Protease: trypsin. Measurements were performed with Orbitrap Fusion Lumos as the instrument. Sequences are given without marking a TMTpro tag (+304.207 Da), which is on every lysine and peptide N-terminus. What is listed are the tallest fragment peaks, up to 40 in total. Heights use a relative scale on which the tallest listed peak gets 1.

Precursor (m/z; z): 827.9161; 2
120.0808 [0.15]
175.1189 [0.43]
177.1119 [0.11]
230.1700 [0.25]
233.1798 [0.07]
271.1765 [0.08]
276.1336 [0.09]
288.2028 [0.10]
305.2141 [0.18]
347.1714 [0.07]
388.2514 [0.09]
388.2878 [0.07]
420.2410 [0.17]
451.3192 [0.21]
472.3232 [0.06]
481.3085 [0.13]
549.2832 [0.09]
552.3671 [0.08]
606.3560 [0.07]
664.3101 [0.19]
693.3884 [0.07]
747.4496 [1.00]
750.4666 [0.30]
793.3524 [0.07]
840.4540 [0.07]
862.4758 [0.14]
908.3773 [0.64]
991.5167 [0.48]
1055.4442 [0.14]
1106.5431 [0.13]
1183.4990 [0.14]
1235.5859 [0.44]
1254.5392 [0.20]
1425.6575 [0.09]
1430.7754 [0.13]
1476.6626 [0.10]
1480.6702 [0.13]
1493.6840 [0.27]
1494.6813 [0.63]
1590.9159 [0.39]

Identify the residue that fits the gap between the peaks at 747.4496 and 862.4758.
Gap 115.0262: aspartate (D), residue mass 115.0269.

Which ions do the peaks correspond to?
747.4496 [y6+]; 908.3773 [b5+]; 991.5167 [y8+]; 1235.5859 [y10+]; 175.1189 [y1+]; 1254.5392 [b8+]; 664.3101 [b3+]; 305.2141 [whole tag]; 420.2410 [b1+]; 120.0808 [imm(F)]; 1183.4990 [b7+]; 862.4758 [y7+]; 1055.4442 [b6+]; 1106.5431 [y9+]; 288.2028 [y2+]; 276.1336 [internal FQ]; 549.2832 [b2+]; 271.1765 [y2-NH3+]; 347.1714 [internal FQA]; 793.3524 [b4+]; 472.3232 [y4+]

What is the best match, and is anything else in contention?
1. DEDEDFQAILR (99%)

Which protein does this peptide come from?
Ladinin-1 (Lad1, P57016), residues 78 to 88.

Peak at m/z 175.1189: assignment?
It is y1+ at m/z 175.1189: the last residue (R), charge 1+.

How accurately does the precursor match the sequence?
Expected m/z 827.9158; deviation +0.3 ppm.